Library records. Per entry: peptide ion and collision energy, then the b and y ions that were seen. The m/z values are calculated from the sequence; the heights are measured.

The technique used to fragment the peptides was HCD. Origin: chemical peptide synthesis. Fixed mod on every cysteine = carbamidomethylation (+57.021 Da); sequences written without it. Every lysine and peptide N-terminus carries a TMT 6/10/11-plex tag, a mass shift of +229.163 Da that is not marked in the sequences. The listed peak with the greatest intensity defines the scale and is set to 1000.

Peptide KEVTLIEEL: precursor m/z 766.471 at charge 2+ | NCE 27
(132.102,40) [y1];(261.145,20) [y2];(390.187,40) [y3];(458.797,90) [b4^2];(503.271,10) [y4];(515.339,360) [b5^2];(571.881,580) [b6^2];(587.428,20) [b1];(636.402,750) [b7^2];(700.924,1000) [b8^2]
(716.471,20) [b2];(815.539,30) [b3];(916.587,30) [b4];(1029.671,50) [b5];(1142.755,50) [b6];(1271.797,40) [b7]

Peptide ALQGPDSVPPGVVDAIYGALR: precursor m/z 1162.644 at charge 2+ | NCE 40
(175.119,390) [y1];(288.203,50) [y2];(301.207,770) [b1];(359.240,30) [y3];(414.291,550) [b2];(542.350,540) [b3];(567.319,80) [y11^2];(579.325,90) [y5];(599.371,250) [b4];(615.846,20) [y12^2]
(664.372,60) [y13^2];(692.409,50) [y6];(696.424,20) [b5];(763.446,1000) [y7];(811.451,560) [b6];(878.473,100) [y8];(898.483,590) [b7];(977.541,60) [y9];(997.552,390) [b8];(1012.544,30) [y20^2]
(1076.610,30) [y10];(1094.604,10) [b9];(1133.631,140) [y11];(1230.684,200) [y12];(1327.737,870) [y13];(1426.805,60) [y14];(1513.837,390) [y15];(1628.864,20) [y16];(1725.917,80) [y17];(1782.938,130) [y18]
(1909.027,30) [b17];(1910.997,10) [y19]

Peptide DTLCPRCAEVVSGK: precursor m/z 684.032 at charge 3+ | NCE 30
(345.197,710) [b1];(376.276,360) [y1];(433.297,430) [y2];(446.245,160) [b2];(486.760,360) [b6^2];(520.329,1000) [y3];(559.329,320) [b3];(566.776,110) [b7^2];(602.294,90) [b8^2];(617.842,20) [y9^2]
(619.398,800) [y4];(666.369,370) [y10^2];(666.816,790) [b9^2];(716.350,370) [b10^2];(718.466,460) [y5];(719.360,850) [b4];(746.384,120) [y11^2];(765.884,240) [b11^2];(802.926,160) [y12^2];(809.400,130) [b12^2]
(816.412,30) [b5];(837.911,70) [b13^2];(853.450,760) [y13^2];(918.546,130) [y7];(1078.576,120) [y8];(1332.624,30) [b9]

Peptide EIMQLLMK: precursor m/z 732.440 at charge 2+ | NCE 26
(359.213,1000) [b1];(376.276,1000) [y1];(472.297,930) [b2];(507.316,880) [y2];(603.337,640) [b3];(620.400,830) [y3];(731.396,710) [b4];(844.480,880) [b5];(861.543,550) [y5];(957.564,740) [b6]
(992.583,870) [y6];(1088.604,420) [b7];(1105.667,630) [y7]

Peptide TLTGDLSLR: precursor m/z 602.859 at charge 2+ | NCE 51
(175.119,900) [y1];(288.203,140) [y2];(331.218,440) [b1];(375.235,130) [y3];(444.302,270) [b2];(488.319,590) [y4];(545.350,140) [b3];(602.371,170) [b4];(660.367,80) [y6];(717.398,1000) [b5]
(830.482,120) [b6]